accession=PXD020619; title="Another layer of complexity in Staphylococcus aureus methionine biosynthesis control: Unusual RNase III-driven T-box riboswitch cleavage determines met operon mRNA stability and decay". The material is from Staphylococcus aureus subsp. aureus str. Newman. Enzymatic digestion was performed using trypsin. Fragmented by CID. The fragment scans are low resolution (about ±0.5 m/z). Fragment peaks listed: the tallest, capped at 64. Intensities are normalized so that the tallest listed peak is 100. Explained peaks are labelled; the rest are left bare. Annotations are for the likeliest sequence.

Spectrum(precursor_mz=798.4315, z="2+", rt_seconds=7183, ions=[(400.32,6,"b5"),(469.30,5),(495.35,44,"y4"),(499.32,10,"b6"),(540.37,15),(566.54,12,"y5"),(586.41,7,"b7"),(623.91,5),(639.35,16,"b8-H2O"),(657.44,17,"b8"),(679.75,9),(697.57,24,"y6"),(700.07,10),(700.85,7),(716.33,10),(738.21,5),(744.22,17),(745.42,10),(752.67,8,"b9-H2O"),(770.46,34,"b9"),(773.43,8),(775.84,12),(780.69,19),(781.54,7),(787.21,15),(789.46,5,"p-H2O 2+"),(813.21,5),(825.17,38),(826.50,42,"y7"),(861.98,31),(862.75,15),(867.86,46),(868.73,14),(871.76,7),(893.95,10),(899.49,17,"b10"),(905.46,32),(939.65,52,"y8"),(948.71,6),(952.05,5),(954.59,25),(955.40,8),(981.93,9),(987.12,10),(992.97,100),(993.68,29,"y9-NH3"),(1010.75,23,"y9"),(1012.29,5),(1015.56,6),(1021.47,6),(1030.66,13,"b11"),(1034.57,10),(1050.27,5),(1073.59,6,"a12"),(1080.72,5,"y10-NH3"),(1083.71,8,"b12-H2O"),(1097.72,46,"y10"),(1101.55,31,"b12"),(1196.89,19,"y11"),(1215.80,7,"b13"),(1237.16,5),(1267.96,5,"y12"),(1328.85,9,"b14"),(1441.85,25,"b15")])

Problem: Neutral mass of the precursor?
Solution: Take the m/z, subtract 1.00728, multiply what remains by 2, and you get 1594.848 Da.

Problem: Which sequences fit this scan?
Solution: GAEAAVSAIEMANLLK(+8.01) [99%]

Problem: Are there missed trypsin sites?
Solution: It has none.

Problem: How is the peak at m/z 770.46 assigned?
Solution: m/z 770.46, ion b9, the first 9 residues (GAEAAVSAI), charge 1+.

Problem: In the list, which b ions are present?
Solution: b5, b6, b7, b8, b9, b10, b11, b12, b13, b14 and b15.